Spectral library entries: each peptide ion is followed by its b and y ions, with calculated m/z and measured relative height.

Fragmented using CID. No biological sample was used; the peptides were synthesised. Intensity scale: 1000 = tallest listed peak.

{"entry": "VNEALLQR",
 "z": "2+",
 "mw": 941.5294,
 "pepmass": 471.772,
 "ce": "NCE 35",
 "peakList": [[175.1190, 119, "y1"], [214.1186, 421, "b2"], [300.6950, 2, "y5++"], [303.1775, 371, "y2"], [343.1612, 332, "b3"], [365.2163, 20, "y6++"], [414.1983, 232, "b4"], [416.2616, 948, "y3"], [422.2378, 189, "y7++"], [527.2824, 289, "b5"], [529.3456, 757, "y4"], [600.3828, 748, "y5"], [640.3665, 159, "b6"], [729.4254, 1000, "y6"], [768.4250, 119, "b7"], [843.4683, 135, "y7"]]}

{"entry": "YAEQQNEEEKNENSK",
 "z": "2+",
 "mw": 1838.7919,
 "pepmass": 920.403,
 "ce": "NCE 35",
 "peakList": [[348.1878, 208, "y3"], [364.1503, 108, "b3"], [424.7090, 37, "y7++"], [477.2303, 154, "y4"], [492.2089, 148, "b4"], [553.7516, 34, "y9++"], [591.2733, 708, "y5"], [620.2675, 294, "b5"], [625.2702, 13, "b10++"], [674.8024, 77, "y11++"], [719.3682, 715, "y6"], [734.3104, 201, "b6"], [738.8317, 374, "y12++"], [746.8130, 115, "b12++"], [803.3530, 1000, "y13++"], [803.8344, 1000, "b13++"], [838.8715, 646, "y14++"], [847.3505, 217, "b14++"], [848.4108, 803, "y7"], [863.3530, 254, "b7"], [977.4534, 384, "y8"], [992.3956, 213, "b8"], [1106.4960, 564, "y9"], [1121.4382, 412, "b9"], [1220.5389, 827, "y10"], [1249.5331, 230, "b10"], [1348.5975, 331, "y11"], [1363.5760, 402, "b11"], [1476.6561, 108, "y12"], [1492.6187, 734, "b12"], [1605.6987, 58, "y13"], [1606.6616, 153, "b13"], [1676.7358, 27, "y14"], [1693.6936, 25, "b14"]]}

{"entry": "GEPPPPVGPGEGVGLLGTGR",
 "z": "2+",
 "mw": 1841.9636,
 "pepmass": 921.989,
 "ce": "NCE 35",
 "peakList": [[284.1241, 1, "b3"], [333.1881, 1, "y3"], [381.1768, 4, "b4"], [390.2096, 2, "y4"], [478.2296, 2, "b5"], [503.2936, 2, "y5"], [508.2802, 1, "y11++"], [575.2824, 1, "b6"], [585.3173, 1, "y13++"], [616.3777, 1, "y6"], [673.3992, 5, "y7"], [674.3508, 9, "b7"], [683.3779, 1, "y15++"], [731.9042, 44, "y16++"], [772.4676, 1, "y8"], [780.4307, 33, "y17++"], [828.9570, 1000, "y18++"], [885.4465, 1, "b10"], [893.4783, 1, "y19++"], [958.5316, 1, "y10"], [1014.4891, 5, "b11"], [1015.5531, 1, "y11"], [1071.5105, 1, "b12"], [1112.6058, 14, "y12"], [1169.6273, 21, "y13"], [1170.5790, 7, "b13"], [1227.6005, 1, "b14"], [1268.6957, 2, "y14"], [1340.6844, 4, "b15"], [1365.7485, 10, "y15"], [1453.7686, 4, "b16"], [1462.8013, 17, "y16"], [1510.7900, 1, "b17"], [1559.8540, 11, "y17"], [1611.8376, 2, "b18"], [1668.8591, 1, "b19"]]}

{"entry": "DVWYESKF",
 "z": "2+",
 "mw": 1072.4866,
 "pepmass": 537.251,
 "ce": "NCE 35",
 "peakList": [[166.0863, 249, "y1"], [215.1026, 183, "b2"], [294.1812, 59, "y2"], [337.1632, 2, "y5++"], [381.2133, 86, "y3"], [401.1819, 165, "b3"], [430.2029, 380, "y6++"], [454.7111, 245, "b7++"], [479.7371, 12, "y7++"], [510.2558, 133, "y4"], [564.2453, 78, "b4"], [673.3192, 344, "y5"], [693.2878, 151, "b5"], [780.3199, 182, "b6"], [859.3985, 679, "y6"], [908.4149, 1000, "b7"], [958.4669, 1, "y7"]]}

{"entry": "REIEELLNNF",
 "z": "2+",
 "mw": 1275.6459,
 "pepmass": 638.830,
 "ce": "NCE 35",
 "peakList": [[280.1292, 161, "y2"], [286.1510, 18, "b2"], [329.1638, 6, "b5++"], [385.7058, 20, "b6++"], [394.1721, 294, "y3"], [399.2350, 79, "b3"], [442.2478, 94, "b7++"], [499.2693, 150, "b8++"], [507.2562, 248, "y4"], [528.2776, 130, "b4"], [556.2908, 1000, "b9++"], [620.3402, 155, "y5"], [657.3203, 216, "b5"], [749.3828, 61, "y6"], [770.4043, 486, "b6"], [878.4254, 51, "y7"], [883.4883, 819, "b7"], [991.5095, 18, "y8"], [997.5313, 416, "b8"], [1111.5742, 91, "b9"]]}

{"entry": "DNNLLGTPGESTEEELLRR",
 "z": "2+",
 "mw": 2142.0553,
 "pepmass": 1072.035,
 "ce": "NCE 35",
 "peakList": [[331.2201, 2, "y2"], [344.1201, 7, "b3"], [444.3041, 9, "y3"], [457.2041, 14, "b4"], [557.3882, 15, "y4"], [570.2882, 5, "b5"], [627.3097, 9, "b6"], [631.3228, 8, "y10++"], [659.8335, 18, "y11++"], [686.4308, 37, "y5"], [708.3599, 69, "y12++"], [728.3574, 13, "b7"], [787.3945, 33, "y14++"], [815.4734, 65, "y6"], [825.4101, 4, "b8"], [843.9365, 23, "y15++"], [882.4316, 12, "b9"], [900.4785, 38, "y16++"], [944.5160, 22, "y7"], [957.5000, 33, "y17++"], [984.9791, 7, "b18++"], [1011.4742, 14, "b10"], [1014.5214, 1000, "y18++"], [1045.5636, 16, "y8"], [1098.5062, 4, "b11"], [1132.5957, 88, "y9"], [1199.5538, 3, "b12"], [1261.6383, 10, "y10"], [1318.6598, 13, "y11"], [1328.5964, 5, "b13"], [1415.7125, 29, "y12"], [1457.6390, 6, "b14"], [1516.7601, 2, "y13"], [1573.7816, 10, "y14"], [1586.6816, 3, "b15"], [1686.8657, 7, "y15"], [1812.8497, 1, "b17"], [1968.9509, 18, "b18"]]}

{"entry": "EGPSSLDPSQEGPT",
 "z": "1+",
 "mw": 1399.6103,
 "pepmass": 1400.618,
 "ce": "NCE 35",
 "peakList": [[403.1823, 4, "y4"], [458.1881, 1, "b5"], [531.2409, 25, "y5"], [571.2722, 14, "b6"], [618.2729, 13, "y6"], [686.2991, 40, "b7"], [715.3257, 1000, "y7"], [783.3519, 4, "b8"], [830.3527, 258, "y8"], [870.3840, 49, "b9"], [943.4367, 62, "y9"], [998.4425, 172, "b10"], [1030.4688, 108, "y10"], [1117.5007, 10, "y11"], [1127.4851, 465, "b11"], [1184.5066, 212, "b12"], [1214.5536, 313, "y12"], [1271.5750, 24, "y13"], [1281.5593, 26, "b13"]]}

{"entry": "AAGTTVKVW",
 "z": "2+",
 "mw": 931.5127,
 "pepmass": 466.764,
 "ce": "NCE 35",
 "peakList": [[143.0815, 137, "b2"], [200.1030, 79, "b3"], [205.0972, 601, "y1"], [266.1681, 6, "y4++"], [301.1506, 318, "b4"], [304.1656, 329, "y2"], [315.1845, 8, "b7++"], [316.6920, 19, "y5++"], [364.7187, 35, "b8++"], [367.2158, 47, "y6++"], [395.7265, 295, "y7++"], [402.1983, 203, "b5"], [431.2451, 117, "y8++"], [432.2605, 318, "y3"], [501.2667, 176, "b6"], [531.3289, 497, "y4"], [629.3617, 234, "b7"], [632.3766, 901, "y5"], [728.4301, 1000, "b8"], [733.4243, 135, "y6"], [790.4457, 751, "y7"], [861.4828, 27, "y8"]]}

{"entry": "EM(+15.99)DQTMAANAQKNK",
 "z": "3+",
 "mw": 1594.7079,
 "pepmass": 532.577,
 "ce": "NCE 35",
 "peakList": [[147.1128, 1, "y1"], [195.1290, 72, "y3++"], [259.1583, 208, "y4++"], [261.1557, 12, "y2"], [277.0853, 7, "b2"], [294.6768, 7, "y5++"], [351.6983, 34, "y6++"], [387.2169, 85, "y7++"], [389.2507, 39, "y3"], [392.1122, 6, "b3"], [422.7354, 243, "y8++"], [488.2556, 285, "y9++"], [538.7795, 276, "y10++"], [588.3464, 7, "y5"], [602.8088, 273, "y11++"], [621.2184, 17, "b5"], [660.3223, 1000, "y12++"], [702.3893, 15, "y6"], [725.3085, 39, "b13++"], [733.8400, 4, "y13++"], [752.2590, 1, "b6"], [773.4265, 6, "y7"], [823.2961, 1, "b7"], [844.4636, 13, "y8"], [894.3332, 1, "b8"], [1008.3761, 1, "b9"], [1076.5518, 1, "y10"], [1207.4718, 1, "b11"]]}

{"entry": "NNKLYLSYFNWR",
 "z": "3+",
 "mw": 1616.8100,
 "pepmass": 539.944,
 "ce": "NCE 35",
 "peakList": [[175.1190, 11, "y1"], [179.0977, 1, "b3++"], [181.1028, 4, "y2++"], [229.0931, 33, "b2"], [311.6584, 119, "y4++"], [317.1714, 15, "b5++"], [357.1881, 36, "b3"], [361.1983, 107, "y2"], [373.7134, 104, "b6++"], [393.1901, 334, "y5++"], [436.7061, 195, "y6++"], [470.2722, 34, "b4"], [475.2412, 428, "y3"], [493.2481, 72, "y7++"], [498.7611, 240, "b8++"], [572.2953, 89, "b9++"], [574.7798, 18, "y8++"], [622.3096, 1000, "y4"], [629.3168, 74, "b10++"], [631.3218, 21, "y9++"], [633.3355, 156, "b5"], [695.3693, 126, "y10++"], [722.3564, 35, "b11++"], [746.4196, 226, "b6"], [752.3908, 43, "y11++"], [785.3729, 278, "y5"], [833.4516, 167, "b7"], [872.4050, 210, "y6"], [985.4890, 9, "y7"], [996.5149, 77, "b8"], [1143.5834, 2, "b9"], [1148.5524, 1, "y8"], [1257.6262, 1, "b10"], [1261.6365, 1, "y9"], [1389.7313, 1, "y10"]]}

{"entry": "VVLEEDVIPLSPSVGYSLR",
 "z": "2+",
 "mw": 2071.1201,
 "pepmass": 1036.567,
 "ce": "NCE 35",
 "peakList": [[312.2282, 3, "b3"], [375.2350, 7, "y3"], [441.2708, 4, "b4"], [483.2562, 1, "y9++"], [538.2984, 8, "y4"], [570.3134, 13, "b5"], [588.3246, 3, "y11++"], [595.3198, 45, "y5"], [685.3403, 55, "b6"], [694.3882, 13, "y6"], [694.4008, 13, "y13++"], [781.4203, 8, "y7"], [784.4087, 134, "b7"], [816.4356, 4, "y15++"], [878.4730, 128, "y8"], [880.9569, 11, "y16++"], [897.4928, 385, "b8"], [937.4989, 12, "y17++"], [965.5051, 111, "y9"], [987.0331, 10, "y18++"], [994.5455, 24, "b9"], [1078.5891, 14, "y10"], [1107.6296, 61, "b10"], [1175.6418, 1000, "y11"], [1194.6616, 58, "b11"], [1288.7260, 116, "y12"], [1291.7144, 3, "b12"], [1378.7465, 4, "b13"], [1387.7944, 31, "y13"], [1477.8148, 17, "b14"], [1502.8213, 8, "y14"], [1534.8363, 3, "b15"], [1631.8639, 7, "y15"], [1697.8997, 16, "b16"], [1760.9065, 1, "y16"], [1784.9316, 2, "b17"], [1898.0157, 13, "b18"]]}

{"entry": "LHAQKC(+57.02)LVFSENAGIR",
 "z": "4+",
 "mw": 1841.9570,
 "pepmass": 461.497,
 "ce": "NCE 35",
 "peakList": [[161.5973, 1, "b3++"], [173.1159, 18, "y3++"], [175.1190, 100, "y1"], [193.4518, 1, "b5+++"], [208.6344, 37, "y4++"], [225.6266, 6, "b4++"], [251.1503, 40, "b2"], [265.6559, 186, "y5++"], [284.4901, 2, "b7+++"], [288.2030, 204, "y2"], [289.6741, 40, "b5++"], [317.5128, 18, "b8+++"], [322.1874, 30, "b3"], [330.1772, 19, "y6++"], [345.2245, 1000, "y3"], [366.5357, 42, "b9+++"], [369.6894, 15, "b6++"], [373.6932, 14, "y7++"], [395.5464, 53, "b10+++"], [416.2616, 302, "y4"], [426.2314, 105, "b7++"], [447.2274, 34, "y8++"], [450.2459, 72, "b4"], [465.2467, 2, "y12+++"], [475.7657, 212, "b8++"], [476.5749, 189, "b12+++"], [496.7616, 11, "y9++"], [507.9329, 51, "y13+++"], [530.3045, 265, "y5"], [531.6119, 88, "y14+++"], [549.2999, 424, "b9++"], [553.3036, 10, "y10++"], [577.2983, 34, "y15+++"], [578.3409, 36, "b5"], [592.8159, 210, "b10++"], [657.3372, 600, "b11++"], [659.3471, 18, "y6"], [697.3665, 5, "y12++"], [714.3586, 833, "b12++"], [738.3716, 5, "b6"], [746.3792, 4, "y7"], [749.8772, 10, "b13++"], [778.3879, 16, "b14++"], [834.9299, 1, "b15++"], [851.4556, 2, "b7"], [865.4438, 1, "y15++"], [893.4476, 1, "y8"], [950.5240, 5, "b8"], [992.5160, 1, "y9"], [1097.5924, 1, "b9"]]}

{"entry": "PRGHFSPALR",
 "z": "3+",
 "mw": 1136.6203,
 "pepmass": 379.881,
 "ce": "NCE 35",
 "peakList": [[156.0949, 2, "b3++"], [175.1190, 17, "y1"], [180.1237, 2, "y3++"], [224.6244, 47, "b4++"], [228.6501, 233, "y4++"], [254.1611, 11, "b2"], [272.1661, 36, "y5++"], [288.2030, 24, "y2"], [298.1586, 221, "b5++"], [311.1826, 3, "b3"], [341.6746, 1000, "b6++"], [345.7003, 43, "y6++"], [359.2401, 66, "y3"], [390.2010, 12, "b7++"], [414.2298, 11, "y7++"], [425.7196, 27, "b8++"], [442.7405, 4, "y8++"], [448.2415, 274, "b4"], [456.2929, 763, "y4"], [482.2616, 13, "b9++"], [520.7911, 7, "y9++"], [543.3250, 186, "y5"], [595.3099, 32, "b5"], [682.3420, 38, "b6"], [690.3933, 21, "y6"], [850.4318, 1, "b8"]]}